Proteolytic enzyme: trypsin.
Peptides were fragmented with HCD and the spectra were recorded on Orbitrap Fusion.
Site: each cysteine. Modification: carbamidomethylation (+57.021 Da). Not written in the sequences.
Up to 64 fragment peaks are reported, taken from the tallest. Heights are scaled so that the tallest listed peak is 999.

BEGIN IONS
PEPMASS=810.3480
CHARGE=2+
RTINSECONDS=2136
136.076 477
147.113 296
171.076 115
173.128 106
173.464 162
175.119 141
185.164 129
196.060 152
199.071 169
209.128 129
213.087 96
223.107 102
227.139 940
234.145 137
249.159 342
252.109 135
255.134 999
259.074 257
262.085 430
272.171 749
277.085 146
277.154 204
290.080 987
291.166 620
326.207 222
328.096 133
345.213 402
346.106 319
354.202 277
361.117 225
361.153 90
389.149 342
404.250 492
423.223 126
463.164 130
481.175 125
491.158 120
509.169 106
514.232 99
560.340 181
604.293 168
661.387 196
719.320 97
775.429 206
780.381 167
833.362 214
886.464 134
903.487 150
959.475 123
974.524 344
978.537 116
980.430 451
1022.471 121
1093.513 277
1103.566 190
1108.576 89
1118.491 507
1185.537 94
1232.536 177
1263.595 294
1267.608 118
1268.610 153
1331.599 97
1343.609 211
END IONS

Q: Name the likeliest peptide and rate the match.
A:
  EM[Oxidation]SYLFNDGSDPTK 0.99

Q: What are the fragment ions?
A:
136.076 → Imm-Y
980.430 → y9
345.213 → y3
346.106 → b3-H2O
147.113 → y1
1093.513 → y10
259.074 → b2-H2O
833.362 → y8
1343.609 → y12
604.293 → y6
277.085 → b2
509.169 → b4-H2O
719.320 → y7
213.087 → b2-CH4SO

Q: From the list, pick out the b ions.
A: b2.

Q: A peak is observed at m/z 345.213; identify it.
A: What appears at m/z 345.213 is y3, namely the last 3 residues (PTK), charge 1+.

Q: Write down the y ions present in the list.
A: y1, y3, y6, y7, y8, y9, y10 and y12.